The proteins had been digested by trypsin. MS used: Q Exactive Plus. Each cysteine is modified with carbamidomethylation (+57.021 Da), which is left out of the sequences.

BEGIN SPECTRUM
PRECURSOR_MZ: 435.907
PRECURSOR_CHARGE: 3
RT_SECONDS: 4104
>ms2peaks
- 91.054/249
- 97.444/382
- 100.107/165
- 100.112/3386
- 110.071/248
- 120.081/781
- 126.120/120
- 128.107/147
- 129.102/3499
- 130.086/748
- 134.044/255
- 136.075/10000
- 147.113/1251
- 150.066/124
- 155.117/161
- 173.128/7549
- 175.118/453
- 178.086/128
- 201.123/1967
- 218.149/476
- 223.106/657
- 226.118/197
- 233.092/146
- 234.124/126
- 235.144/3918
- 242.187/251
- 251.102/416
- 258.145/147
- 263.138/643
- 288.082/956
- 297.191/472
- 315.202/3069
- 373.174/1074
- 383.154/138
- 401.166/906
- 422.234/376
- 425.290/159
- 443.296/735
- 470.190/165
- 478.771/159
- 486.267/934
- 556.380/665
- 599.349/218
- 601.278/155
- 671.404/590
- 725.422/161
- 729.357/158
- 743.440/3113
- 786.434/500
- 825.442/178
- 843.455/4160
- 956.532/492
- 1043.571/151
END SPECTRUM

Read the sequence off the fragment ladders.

Charge 3+ and m/z 435.907 put the neutral mass of the precursor at 1304.699 Da.

y series, read from the C-terminus, starting from water plus a proton (19.018):
y1 147.113: +128.095 = K
y2 218.149: +71.036 = A
y3 315.202: +97.053 = P
y4 443.296: +128.094 = K
y5 556.380: +113.084 = L/I
y6 671.404: +115.024 = D
y7 786.434: +115.030 = D
y8 843.455: +57.021 = G
y9 956.532: +113.077 = L/I
y10 1043.571: +87.039 = S
MH+ minus the last y ion: 262.14 = a gap, perhaps V + Y

Putting the steps together: [262.14 Da]SLGDDLKPAK. This is not a full sequence. Leu and Ile weigh the same, so both are written L.

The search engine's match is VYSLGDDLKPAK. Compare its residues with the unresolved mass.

The gap of 262.14 is VY, calculated 262.132.
Its calculated mass is 1304.698 Da, and the precursor gives 1304.699.

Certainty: secure
Peak assignments:
  147.113 y1
  218.149 y2
  315.202 y3
  443.296 y4
  556.380 y5
  671.404 y6
  786.434 y7
  843.455 y8
  422.234 y8(2+)
  956.532 y9
  478.771 y9(2+)
  1043.571 y10
  263.138 b2
  129.102 y1-H2O
  130.086 y1-NH3
  201.123 y2-NH3
  297.191 y3-H2O
  825.442 y8-H2O
  235.144 a2
  223.106 int. YS-CO
  233.092 int. YS-H2O
  242.187 int. LK
  251.102 int. YS
  258.145 int. SLG
  288.082 int. GDD
  401.166 int. LGDD
  136.075 Y immonium